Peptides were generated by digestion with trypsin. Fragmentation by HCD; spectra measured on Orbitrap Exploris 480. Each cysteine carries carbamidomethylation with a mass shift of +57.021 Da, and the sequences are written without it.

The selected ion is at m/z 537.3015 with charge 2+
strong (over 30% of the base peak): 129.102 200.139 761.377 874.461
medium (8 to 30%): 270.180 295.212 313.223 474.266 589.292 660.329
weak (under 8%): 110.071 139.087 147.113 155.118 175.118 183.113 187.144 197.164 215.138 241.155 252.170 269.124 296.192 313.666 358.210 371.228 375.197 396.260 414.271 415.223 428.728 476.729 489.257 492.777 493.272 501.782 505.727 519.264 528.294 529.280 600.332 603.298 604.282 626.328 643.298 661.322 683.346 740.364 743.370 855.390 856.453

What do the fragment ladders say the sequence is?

A precursor at m/z 537.3015 with charge 2+ means a neutral mass of 1072.588 Da.

With water plus a proton (19.018) as the starting point, the y ladder from the C-terminus reads:
y1 175.118: +156.100 = R
y3 375.197: +200.079 = a gap that could be A + E
y4 474.266: +99.069 = V
y5 589.292: +115.026 = D
y6 660.329: +71.037 = A
y7 761.377: +101.048 = T
y8 874.461: +113.084 = L/I
From the last y ion to the whole peptide (MH+): 199.13 = a gap that could be A + K

Start at 1.007 (a proton) and follow the b series from the N-terminus:
b2 200.139: +199.132 = a gap that could be A + K
b3 313.223: +113.084 = L/I
b4 414.271: +101.048 = T
b? 600.332: +186.061 = a gap that could be W, or A + D, or E + G

Sequence with mass gaps: [gap 199.132]LTADV[gap 200.079]R. L stands for leucine or isoleucine, which have the same mass.

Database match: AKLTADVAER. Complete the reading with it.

199.132 = AK (calculated 199.132)
200.079 = AE (calculated 200.080)
Its calculated mass is 1072.588 Da, and the precursor gives 1072.588.

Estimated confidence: secure
Peak labels:
175.118,y1+
183.113,b2-NH3+
187.144,int LT-CO
200.139,b2+
215.138,int LT
295.212,b3-H2O+
313.223,b3+
375.197,y3+
396.260,b4-H2O+
414.271,b4+
428.728,y8-H2O++
474.266,y4+
492.777,y9-H2O++
493.272,y9-NH3++
501.782,y9++
528.294,precursor-H2O++
589.292,y5+
600.332,b6+
643.298,y6-NH3+
660.329,y6+
743.370,y7-H2O+
761.377,y7+
856.453,y8-H2O+
874.461,y8+